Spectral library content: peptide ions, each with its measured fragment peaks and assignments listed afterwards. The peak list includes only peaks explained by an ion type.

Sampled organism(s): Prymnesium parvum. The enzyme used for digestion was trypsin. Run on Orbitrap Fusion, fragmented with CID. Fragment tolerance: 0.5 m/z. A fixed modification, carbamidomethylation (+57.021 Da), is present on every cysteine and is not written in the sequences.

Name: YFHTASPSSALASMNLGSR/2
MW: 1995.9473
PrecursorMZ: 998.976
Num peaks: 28
430.21 12 b3-H2O
448.14 16 b3
549.13 17 b4
602.20 18 b5-H2O
620.18 21 b5
621.20 9 b5 13C
689.32 42 b6-H2O or y14^2
707.31 47 b6
708.37 13 b6 13C
764.54 22 y7
765.55 9 y7 13C
835.36 48 y8
836.38 12 y8 13C
843.87 32 y17^2
912.15 13 b18^2
948.52 15 y9
990.03 92 parent-H2O^2
1019.60 8 y10
1106.54 12 y11
1162.55 18 b11
1233.60 9 b12
1272.69 10 y13-H2O
1290.64 100 y13
1377.70 82 y14
1378.65 34 y14 13C
1448.77 31 y15
1449.75 18 y15 13C
1549.65 22 y16
Confidence: firm, 99%

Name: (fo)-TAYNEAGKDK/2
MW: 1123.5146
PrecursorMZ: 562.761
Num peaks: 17
244.06 14 y2-H2O
262.15 21 y2
336.19 8 a3
390.16 7 y3
447.21 31 y4
450.22 11 a4
460.16 7 b4-H2O
462.73 22 y8^2
518.31 48 y5
519.20 17 y5 13C
554.22 100 parent-H2O^2
607.16 16 b5
647.37 26 y6
744.39 15 y7-NH3
761.34 45 y7
907.44 8 y8-NH3
978.33 18 b9
Confidence: good, 90%

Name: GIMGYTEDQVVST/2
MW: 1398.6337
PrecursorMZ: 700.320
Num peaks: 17
207.12 10 y2
306.12 3 y3
494.30 17 a5
522.27 83 b5
523.07 2 b5 13C
623.35 4 b6
648.38 5 y6
691.30 15 parent-H2O^2
752.35 6 b7
777.30 3 y7
867.51 4 b8
878.47 100 y8
879.46 2 y8 13C
995.41 5 b9
1094.56 17 b10
1193.54 61 b11
1280.49 3 b12
Confidence: firm, 99%